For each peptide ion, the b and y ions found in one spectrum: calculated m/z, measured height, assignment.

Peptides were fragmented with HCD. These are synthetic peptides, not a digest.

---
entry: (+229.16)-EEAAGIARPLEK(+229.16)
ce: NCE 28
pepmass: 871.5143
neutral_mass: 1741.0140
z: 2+
mzs: [359.213, 376.276, 488.255, 505.318, 514.290, 559.292, 592.372, 627.890, 630.330, 683.880, 687.351, 692.411, 715.455, 800.435, 942.593, 1027.573, 1112.699, 1183.736, 1254.773, 1366.753, 1383.816]
intensities: [40, 76, 48, 9, 10, 22, 8, 89, 41, 76, 13, 100, 79, 30, 23, 43, 29, 20, 31, 44, 30]
label: ["b1", "y1", "b2", "y2", "b8²⁺", "b3", "y9²⁺", "y10²⁺", "b4", "b11²⁺", "b5", "y11²⁺", "y4", "b6", "y6", "b8", "y8", "y9", "y10", "b11", "y11"]

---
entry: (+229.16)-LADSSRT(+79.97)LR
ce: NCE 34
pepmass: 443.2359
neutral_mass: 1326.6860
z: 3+
mzs: [175.119, 288.203, 343.254, 400.195, 414.291, 430.245, 520.752, 529.318, 616.350, 703.382, 799.382]
intensities: [30, 29, 15, 17, 19, 9, 5, 100, 7, 2, 2]
label: ["y1", "y2", "b1", "y6²⁺", "b2", "b6²⁺", "b7²⁺", "b3", "b4", "b5", "y6"]

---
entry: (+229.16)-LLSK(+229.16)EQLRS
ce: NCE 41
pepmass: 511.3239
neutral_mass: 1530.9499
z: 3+
mzs: [106.050, 262.151, 343.254, 375.235, 450.818, 456.338, 495.301, 503.294, 515.339, 538.817, 543.370, 579.368, 595.359, 632.336, 635.910, 989.594, 1076.626, 1189.710]
intensities: [4, 9, 55, 8, 66, 33, 9, 29, 100, 15, 18, 90, 32, 12, 31, 5, 5, 6]
label: ["y1", "y2", "b1", "y3", "b4²⁺", "b2", "y6²⁺", "y4", "b5²⁺", "y7²⁺", "b3", "b6²⁺", "y8²⁺", "y5", "b7²⁺", "y6", "y7", "y8"]

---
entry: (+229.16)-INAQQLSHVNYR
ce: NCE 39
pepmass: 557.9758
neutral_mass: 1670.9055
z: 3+
mzs: [175.119, 338.182, 343.254, 344.680, 388.196, 444.738, 452.225, 457.297, 528.334, 551.294, 656.393, 688.353, 775.385, 784.451, 888.469, 897.536, 984.568, 1016.527]
intensities: [31, 13, 33, 33, 18, 3, 40, 95, 77, 72, 85, 50, 100, 48, 39, 10, 11, 17]
label: ["y1", "y2", "b1", "y5²⁺", "y6²⁺", "y7²⁺", "y3", "b2", "b3", "y4", "b4", "y5", "y6", "b5", "y7", "b6", "b7", "y8"]

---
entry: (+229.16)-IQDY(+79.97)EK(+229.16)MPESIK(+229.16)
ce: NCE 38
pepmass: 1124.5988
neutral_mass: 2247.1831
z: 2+
mzs: [343.254, 376.276, 471.313, 489.360, 576.392, 586.340, 645.896, 705.434, 723.859, 802.487, 829.369, 831.933, 836.907, 933.528, 958.412, 1290.786, 1315.670, 1446.710]
intensities: [53, 82, 25, 17, 46, 65, 11, 8, 9, 100, 7, 28, 9, 22, 12, 6, 13, 11]
label: ["b1", "y1", "b2", "y2", "y3", "b3", "y7²⁺", "y4", "b7²⁺", "y5", "b4", "y9²⁺", "b9²⁺", "y6", "b5", "y7", "b6", "b7"]

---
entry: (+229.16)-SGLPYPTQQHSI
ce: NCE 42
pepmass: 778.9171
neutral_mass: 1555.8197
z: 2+
mzs: [110.071, 219.134, 317.202, 356.193, 374.224, 487.308, 584.361, 747.424, 810.410, 945.524, 1073.583, 1201.641]
intensities: [61, 2, 9, 12, 34, 100, 15, 58, 3, 6, 4, 2]
label: ["imm(H)", "y2", "b1", "y3", "b2", "b3", "b4", "b5", "y7", "b7", "b8", "b9"]

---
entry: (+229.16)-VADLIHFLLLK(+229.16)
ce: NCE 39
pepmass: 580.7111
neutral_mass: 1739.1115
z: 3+
mzs: [329.239, 376.276, 400.276, 439.768, 489.360, 500.331, 513.303, 515.303, 569.845, 602.444, 626.387, 628.387, 715.528, 741.471, 862.596, 878.530]
intensities: [7, 57, 4, 100, 49, 5, 24, 46, 7, 38, 2, 51, 32, 72, 20, 3]
label: ["b1", "y1", "b2", "b6²⁺", "y2", "y6²⁺", "b7²⁺", "b3", "b8²⁺", "y3", "b9²⁺", "b4", "y4", "b5", "y5", "b6"]

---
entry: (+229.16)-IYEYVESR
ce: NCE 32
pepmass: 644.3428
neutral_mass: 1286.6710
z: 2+
mzs: [175.119, 262.151, 343.254, 391.194, 490.262, 506.318, 635.360, 653.325, 782.368, 798.424, 897.492, 945.431, 1026.535, 1113.567]
intensities: [63, 100, 29, 2, 2, 9, 50, 21, 7, 39, 31, 42, 59, 15]
label: ["y1", "y2", "b1", "y3", "y4", "b2", "b3", "y5", "y6", "b4", "b5", "y7", "b6", "b7"]

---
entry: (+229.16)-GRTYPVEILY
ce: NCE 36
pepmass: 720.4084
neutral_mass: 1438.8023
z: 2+
mzs: [182.081, 295.165, 402.732, 443.293, 452.266, 516.787, 573.329, 629.871, 707.404, 903.525, 1032.568, 1145.652, 1258.736]
intensities: [6, 6, 4, 1, 8, 100, 26, 10, 3, 5, 47, 8, 1]
label: ["y1", "y2", "b5²⁺", "b2", "b6²⁺", "b7²⁺", "b8²⁺", "b9²⁺", "b4", "b6", "b7", "b8", "b9"]

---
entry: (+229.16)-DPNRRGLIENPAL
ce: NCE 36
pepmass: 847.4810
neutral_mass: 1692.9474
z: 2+
mzs: [300.192, 345.197, 414.235, 626.860, 640.867, 675.386, 697.889, 746.415, 781.934, 826.467, 982.568, 1349.765]
intensities: [8, 17, 2, 3, 8, 100, 5, 1, 2, 4, 2, 3]
label: ["y3", "b1", "y4", "y11²⁺", "b9²⁺", "y12²⁺", "b10²⁺", "b11²⁺", "b12²⁺", "y8", "y9", "y12"]

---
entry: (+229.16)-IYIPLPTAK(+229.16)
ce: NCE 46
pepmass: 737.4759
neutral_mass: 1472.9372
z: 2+
mzs: [323.210, 343.254, 376.276, 447.313, 506.318, 548.361, 619.402, 645.413, 716.454, 758.497, 829.539, 855.550]
intensities: [1, 100, 24, 20, 85, 11, 20, 60, 1, 7, 1, 11]
label: ["y4²⁺", "b1", "y1", "y2", "b2", "y3", "b3", "y4", "b4", "y5", "b5", "y6"]

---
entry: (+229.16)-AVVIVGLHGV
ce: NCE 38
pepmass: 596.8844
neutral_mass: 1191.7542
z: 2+
mzs: [175.108, 301.207, 312.167, 400.276, 425.251, 482.272, 499.344, 509.834, 538.345, 581.341, 612.428, 694.425, 711.497, 768.518, 881.602]
intensities: [2, 17, 100, 31, 3, 7, 58, 14, 12, 3, 56, 1, 23, 92, 37]
label: ["y2", "b1", "y3", "b2", "y4", "y5", "b3", "b8²⁺", "b9²⁺", "y6", "b4", "y7", "b5", "b6", "b7"]